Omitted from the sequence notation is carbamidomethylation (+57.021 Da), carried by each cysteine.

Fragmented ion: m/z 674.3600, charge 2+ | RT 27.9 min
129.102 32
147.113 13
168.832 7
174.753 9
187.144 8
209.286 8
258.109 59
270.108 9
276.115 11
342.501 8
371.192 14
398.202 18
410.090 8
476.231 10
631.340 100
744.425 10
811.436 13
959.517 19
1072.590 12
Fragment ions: [(129.102, "y1-H2O"), (147.113, "y1"), (258.109, "b3-H2O"), (270.108, "int. PGD"), (276.115, "b3"), (371.192, "b4-H2O"), (398.202, "int. PGDK"), (476.231, "b5"), (631.340, "y6"), (744.425, "y7"), (959.517, "y9"), (1072.590, "y10")]
Match: SSTLSQLPGDKSK
How sure: 99%
Close rivals: n/a
Mass error: +1.0 ppm
Explained intensity: 83%
From protein: C-Jun-amino-terminal kinase-interacting protein 4 (SPAG9, O60271)

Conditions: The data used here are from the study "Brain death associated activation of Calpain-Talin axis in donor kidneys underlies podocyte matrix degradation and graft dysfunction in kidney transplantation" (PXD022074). Species of origin: Homo sapiens. Conditions of this sample: run type: fraction series; material: kidney cortex biopsy, pooled; fraction: gel slice 06. The enzyme used for digestion was trypsin. Note that the instrument was Q Exactive HF.